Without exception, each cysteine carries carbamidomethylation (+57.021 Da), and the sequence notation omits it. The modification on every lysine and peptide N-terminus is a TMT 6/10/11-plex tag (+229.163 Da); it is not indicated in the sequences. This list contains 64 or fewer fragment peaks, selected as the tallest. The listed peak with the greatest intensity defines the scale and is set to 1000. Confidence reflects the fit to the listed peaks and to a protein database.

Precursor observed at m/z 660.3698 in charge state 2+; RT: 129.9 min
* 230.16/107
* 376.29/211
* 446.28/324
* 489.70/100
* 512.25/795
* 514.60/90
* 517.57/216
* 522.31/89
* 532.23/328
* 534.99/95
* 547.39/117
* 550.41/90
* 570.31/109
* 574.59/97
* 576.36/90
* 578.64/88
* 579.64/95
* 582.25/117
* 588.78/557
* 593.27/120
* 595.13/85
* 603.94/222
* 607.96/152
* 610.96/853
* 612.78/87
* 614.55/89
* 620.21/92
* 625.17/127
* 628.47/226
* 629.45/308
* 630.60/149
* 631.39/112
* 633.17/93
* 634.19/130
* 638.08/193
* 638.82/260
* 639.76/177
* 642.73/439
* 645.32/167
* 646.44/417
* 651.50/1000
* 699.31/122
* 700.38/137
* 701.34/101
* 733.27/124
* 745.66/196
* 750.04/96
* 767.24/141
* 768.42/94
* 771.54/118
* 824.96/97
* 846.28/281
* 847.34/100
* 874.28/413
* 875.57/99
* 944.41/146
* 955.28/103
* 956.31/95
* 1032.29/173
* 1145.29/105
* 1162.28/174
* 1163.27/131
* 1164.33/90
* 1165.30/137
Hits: {"TDTWLWLR": 0.99}
Explained intensity: 20%; Backbone bonds with an ion: 5 of 7; From protein: Integrator complex subunit 10 (INTS10, Q9NVR2); Residues: 442-449; Precursor neutral mass: 1318.725 Da; Stretches of unproven order: T1-D2, T3-W4
Explained peaks:
b2: 446.28
parent-H2O++: 651.50
b4: 733.27
b5: 846.28
b5 isotope: 847.34
y6: 874.28
b6: 1032.29
b7: 1145.29

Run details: Species of origin: Homo sapiens. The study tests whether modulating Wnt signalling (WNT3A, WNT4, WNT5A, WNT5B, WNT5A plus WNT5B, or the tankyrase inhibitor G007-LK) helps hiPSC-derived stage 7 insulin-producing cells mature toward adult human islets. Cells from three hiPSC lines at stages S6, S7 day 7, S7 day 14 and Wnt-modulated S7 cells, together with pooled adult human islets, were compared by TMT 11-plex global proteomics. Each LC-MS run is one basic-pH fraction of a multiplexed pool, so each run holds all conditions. Sample details: run type: fraction series; material: hiPSC-derived pancreatic endocrine cells and adult pancreatic islets (mixed in TMT pool); extract: basic pH reversed-phase peptide fraction. Cleaved with trypsin. The measurements used Orbitrap Fusion as the mass spectrometer and CID for fragmentation. Low-resolution MS/MS; allow 0.5 m/z on fragment masses.